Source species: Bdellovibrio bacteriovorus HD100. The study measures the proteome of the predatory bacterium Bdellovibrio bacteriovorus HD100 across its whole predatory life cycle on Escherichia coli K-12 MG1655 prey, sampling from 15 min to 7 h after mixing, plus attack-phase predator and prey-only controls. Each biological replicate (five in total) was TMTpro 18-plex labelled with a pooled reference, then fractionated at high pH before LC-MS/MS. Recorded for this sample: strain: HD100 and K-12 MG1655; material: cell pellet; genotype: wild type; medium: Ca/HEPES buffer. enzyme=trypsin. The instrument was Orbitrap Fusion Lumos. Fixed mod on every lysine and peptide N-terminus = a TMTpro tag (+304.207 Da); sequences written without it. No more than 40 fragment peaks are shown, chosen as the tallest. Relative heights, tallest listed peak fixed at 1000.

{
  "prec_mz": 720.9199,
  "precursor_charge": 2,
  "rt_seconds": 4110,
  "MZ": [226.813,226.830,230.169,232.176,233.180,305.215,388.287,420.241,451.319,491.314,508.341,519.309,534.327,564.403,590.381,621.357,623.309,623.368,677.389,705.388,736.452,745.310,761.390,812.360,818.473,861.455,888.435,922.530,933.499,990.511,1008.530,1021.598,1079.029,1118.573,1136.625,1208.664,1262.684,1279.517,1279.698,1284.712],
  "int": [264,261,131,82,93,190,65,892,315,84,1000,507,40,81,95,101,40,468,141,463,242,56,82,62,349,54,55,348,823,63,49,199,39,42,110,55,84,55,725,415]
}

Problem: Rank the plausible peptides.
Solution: DVWLDGK (near certain, 99%)

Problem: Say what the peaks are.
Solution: whole tag = 305.215 | b1 = 420.241 | y1 = 451.319 | a2 = 491.314 | y2 = 508.341 | b2 = 519.309 | y3 = 623.368 | a3 = 677.389 | b3 = 705.388 | y4 = 736.452 | b4 = 818.473 | y5 = 922.530 | b5 = 933.499 | b6 = 990.511 | y6 = 1021.598

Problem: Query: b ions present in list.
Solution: b1, b2, b3, b4, b5 and b6.